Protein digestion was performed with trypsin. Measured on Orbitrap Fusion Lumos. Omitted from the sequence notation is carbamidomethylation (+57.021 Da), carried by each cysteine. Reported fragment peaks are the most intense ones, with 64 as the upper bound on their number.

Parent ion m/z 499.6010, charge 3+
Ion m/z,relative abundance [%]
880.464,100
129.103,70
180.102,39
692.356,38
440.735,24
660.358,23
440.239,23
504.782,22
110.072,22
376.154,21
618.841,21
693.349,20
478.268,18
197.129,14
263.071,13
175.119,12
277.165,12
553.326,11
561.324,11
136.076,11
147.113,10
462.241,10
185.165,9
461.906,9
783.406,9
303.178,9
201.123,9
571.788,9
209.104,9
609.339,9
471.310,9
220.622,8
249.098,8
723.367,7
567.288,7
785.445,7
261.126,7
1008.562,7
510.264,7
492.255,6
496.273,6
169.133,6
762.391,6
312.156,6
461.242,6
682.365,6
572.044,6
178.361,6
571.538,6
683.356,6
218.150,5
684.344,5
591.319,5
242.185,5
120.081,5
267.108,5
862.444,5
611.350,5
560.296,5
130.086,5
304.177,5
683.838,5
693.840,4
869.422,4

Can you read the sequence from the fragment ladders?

The precursor has m/z 499.6010 and charge 3+, which gives a neutral mass of 1495.781 Da.

y series read C-terminus first; origin at water plus a proton (19.018):
y1 175.119: +156.101 = R
y2 303.178: +128.059 = Q
y3 440.239: +137.061 = H
y4 553.326: +113.087 = L/I
y5 682.365: +129.039 = E
y6 783.406: +101.041 = T
y7 880.464: +97.058 = P
y8 1008.562: +128.098 = K
From the final y ion to the full peptide (MH+): 488.23 = residues left unassigned

Here is the b series, read from the N-terminus and starting from a proton (1.007):
b2 261.126: +260.119 = a gap that fits L/I + M(+15.99), or P + Y (order open)
b3 376.154: +115.028 = D

Joining the ladders at b 376.154 and y 1008.562: 113.08 = L/I

So far the sequence reads <gap 260.119>DLKPTELHQR, with masses in place of the unread parts. Each L may be isoleucine.

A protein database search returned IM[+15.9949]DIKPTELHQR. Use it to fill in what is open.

The gap of 260.119 is IM[+15.9949], calculated 260.119.
Total: 1495.782 Da calculated, 1495.781 Da from the precursor.

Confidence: 0.99
Peak labels:
y7 880.464
y11²⁺ 692.356
y7²⁺ 440.735
y11-CH4SO²⁺ 660.358
y3 440.239
y8²⁺ 504.782
immonium H 110.072
b3 376.154
y10²⁺ 618.841
prec-CH4SO³⁺ 478.268
b2-CH4SO 197.129
M[+15.9949]D internal 263.071
y1 175.119
y4²⁺ 277.165
y4 553.326
y9²⁺ 561.324
y11³⁺ M+1 462.241
y11³⁺ 461.906
y6 783.406
y2 303.178
y3²⁺ 220.622
b2 261.126
y8 1008.562
y8-NH3²⁺ 496.273
b3-CH4SO 312.156
y5 682.365
y11-H2O²⁺ 683.356
y11-NH3²⁺ M+1 684.344
IK internal 242.185
y7-H2O 862.444
y11-NH3²⁺ 683.838